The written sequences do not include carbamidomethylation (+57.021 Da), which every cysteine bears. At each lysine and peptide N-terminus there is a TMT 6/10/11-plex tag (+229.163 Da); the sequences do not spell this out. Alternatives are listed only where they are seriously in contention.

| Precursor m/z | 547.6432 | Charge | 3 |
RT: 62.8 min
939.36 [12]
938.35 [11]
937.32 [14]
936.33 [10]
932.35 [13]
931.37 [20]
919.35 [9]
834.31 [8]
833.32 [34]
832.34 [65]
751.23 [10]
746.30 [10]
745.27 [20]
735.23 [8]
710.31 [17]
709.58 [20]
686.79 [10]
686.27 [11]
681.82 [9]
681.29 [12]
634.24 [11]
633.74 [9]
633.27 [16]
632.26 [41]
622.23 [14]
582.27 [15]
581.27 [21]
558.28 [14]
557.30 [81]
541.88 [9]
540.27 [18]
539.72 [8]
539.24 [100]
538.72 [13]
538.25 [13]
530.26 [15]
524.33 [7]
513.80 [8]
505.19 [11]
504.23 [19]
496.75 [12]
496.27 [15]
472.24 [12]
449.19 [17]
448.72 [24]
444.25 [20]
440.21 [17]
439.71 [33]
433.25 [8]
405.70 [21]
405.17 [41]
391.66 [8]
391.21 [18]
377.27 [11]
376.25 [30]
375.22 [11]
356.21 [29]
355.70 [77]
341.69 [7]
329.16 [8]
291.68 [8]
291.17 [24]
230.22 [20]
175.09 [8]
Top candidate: TLHEVSLQESIR, high, 99%
Elemental formula: C68[13C]4H122N19[15N]O23; Theoretical neutral mass: 1639.9096 Da; Intensity explained: 44%; Bond coverage: 9 of 11; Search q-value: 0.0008; Protein's organism: Bos taurus; Precursor neutral mass: 1639.908 Da; Order taken from the database: T1-L2, S10-I11
Matched peaks: y1 = 175.09, b3^2+ = 291.17, b4^2+ = 355.70, y3 = 375.22, b5^2+ = 405.17, b6-H2O^2+ = 439.71, b2 = 444.25, b6^2+ = 448.72, b7-H2O^2+ = 496.27, y4 = 504.23, parent-H2O^3+ = 541.88, b3 = 581.27, y5 = 632.26, y5 iso1 = 633.27, b9^2+ = 633.74, b4 = 710.31, y6 = 745.27, y6 iso1 = 746.30, y7 = 832.34, y7 iso1 = 833.32, y8 = 931.37, y8 iso1 = 932.35

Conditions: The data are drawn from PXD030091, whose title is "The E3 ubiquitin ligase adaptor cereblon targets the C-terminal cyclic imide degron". Species listed for the study: Homo sapiens and Bos taurus. The study maps C-terminal cyclic imide post-translational modifications in proteins and tests whether the E3 ligase adaptor cereblon recognises them as degrons. Proteomes of tissues (red blood cells, bovine lens) and human cell lines were profiled by TMT-labelled quantitative proteomics to see how cereblon regulates these modifications globally. Recorded for this sample: strain: MM.1S; material: cells. Protein cleavage by trypsin. Instrument and fragmentation method: Orbitrap Fusion Lumos, CID. The fragment scans are low resolution (about ±0.5 m/z).